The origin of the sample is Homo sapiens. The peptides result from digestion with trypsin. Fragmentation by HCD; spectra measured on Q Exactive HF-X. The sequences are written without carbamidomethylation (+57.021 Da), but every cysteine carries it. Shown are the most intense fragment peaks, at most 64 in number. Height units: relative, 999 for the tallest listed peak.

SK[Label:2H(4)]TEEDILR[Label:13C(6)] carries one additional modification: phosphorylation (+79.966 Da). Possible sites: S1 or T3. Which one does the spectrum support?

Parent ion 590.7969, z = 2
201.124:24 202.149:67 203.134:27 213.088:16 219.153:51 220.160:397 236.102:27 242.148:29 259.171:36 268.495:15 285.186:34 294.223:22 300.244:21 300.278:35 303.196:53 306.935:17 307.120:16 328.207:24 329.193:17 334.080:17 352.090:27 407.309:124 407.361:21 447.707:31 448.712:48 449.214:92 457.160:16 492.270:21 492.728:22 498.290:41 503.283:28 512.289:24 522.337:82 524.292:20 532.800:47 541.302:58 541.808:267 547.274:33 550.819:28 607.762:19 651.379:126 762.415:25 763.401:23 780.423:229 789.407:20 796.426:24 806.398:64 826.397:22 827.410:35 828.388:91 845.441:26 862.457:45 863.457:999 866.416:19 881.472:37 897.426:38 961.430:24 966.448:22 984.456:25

The site that agrees with b2 at 220.160, y8(2+) at 547.274 and y7 at 961.430 is T3 and not S1. The site is T3, that is, SK[Label:2H(4)]T[Phospho]EEDILR[Label:13C(6)].

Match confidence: almost certain, 98%
Ions assigned: [(202.149, "b2-H2O"), (203.134, "b2-NH3"), (220.160, "b2"), (294.223, "y2"), (303.196, "b3-H3PO4"), (407.309, "y3"), (498.290, "y8-H3PO4(2+)"), (522.337, "y4"), (541.808, "prec-H3PO4(2+)"), (547.274, "y8(2+)"), (651.379, "y5"), (762.415, "y6-H2O"), (763.401, "y6-NH3"), (780.423, "y6"), (863.457, "y7-H3PO4"), (961.430, "y7")]